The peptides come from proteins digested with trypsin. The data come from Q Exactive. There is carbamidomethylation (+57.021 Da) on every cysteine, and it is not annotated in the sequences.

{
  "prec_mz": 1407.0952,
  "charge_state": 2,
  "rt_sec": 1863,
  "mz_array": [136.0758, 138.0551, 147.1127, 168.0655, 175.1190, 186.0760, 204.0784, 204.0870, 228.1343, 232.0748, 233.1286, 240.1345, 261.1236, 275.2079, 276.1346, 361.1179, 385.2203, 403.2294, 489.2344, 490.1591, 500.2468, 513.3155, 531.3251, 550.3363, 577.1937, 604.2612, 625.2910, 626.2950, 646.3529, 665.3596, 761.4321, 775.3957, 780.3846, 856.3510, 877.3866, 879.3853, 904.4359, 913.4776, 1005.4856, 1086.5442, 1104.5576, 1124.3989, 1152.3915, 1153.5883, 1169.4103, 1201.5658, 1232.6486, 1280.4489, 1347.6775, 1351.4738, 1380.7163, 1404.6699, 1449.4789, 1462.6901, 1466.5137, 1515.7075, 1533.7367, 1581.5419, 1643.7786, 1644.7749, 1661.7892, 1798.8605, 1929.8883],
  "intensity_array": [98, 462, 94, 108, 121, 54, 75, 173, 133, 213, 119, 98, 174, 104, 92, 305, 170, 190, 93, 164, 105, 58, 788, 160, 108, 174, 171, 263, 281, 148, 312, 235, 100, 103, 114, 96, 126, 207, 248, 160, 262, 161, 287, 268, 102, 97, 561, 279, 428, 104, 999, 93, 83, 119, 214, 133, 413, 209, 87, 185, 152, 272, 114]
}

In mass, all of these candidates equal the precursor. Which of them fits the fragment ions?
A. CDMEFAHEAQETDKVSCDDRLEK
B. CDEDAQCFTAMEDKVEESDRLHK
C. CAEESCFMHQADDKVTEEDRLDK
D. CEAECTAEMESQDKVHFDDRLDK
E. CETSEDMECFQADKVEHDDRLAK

Option C: CAEESCFMHQADDKVTEEDRLDK. Matches (b and y ions) = 2 for A, 1 for B, 22 for C, 5 for D and 1 for E.

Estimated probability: 0.99
Peak annotations:
| m/z | ion |
|---|---|
| 531.3251 | y4 |
| 1232.6486 | y10 |
| 1347.6775 | y11 |
| 1533.7367 | y13 |
| 361.1179 | b3 |
| 1152.3915 | b9 |
| 646.3529 | y5 |
| 1280.4489 | b10 |
| 1798.8605 | y15 |
| 1104.5576 | y9 |
| 1005.4856 | y8 |
| 775.3957 | y6 |
| 1466.5137 | b12 |
| 232.0748 | b2 |
| 1581.5419 | b13 |
| 1644.7749 | y14-NH3 |
| 385.2203 | internal DRL |
| 490.1591 | b4 |
| 1124.3989 | a9 |
| 1086.5442 | y9-H2O |
| 1661.7892 | y14 |
| 904.4359 | y7 |
| 1462.6901 | y12 |
| 1929.8883 | y16 |
| 577.1937 | b5 |
| 500.2468 | internal DRLD |
| 147.1127 | y1 |
| 1643.7786 | y14-H2O |
| 1449.4789 | b12-NH3 |
| 204.0784 | a2 |
| 513.3155 | y4-H2O |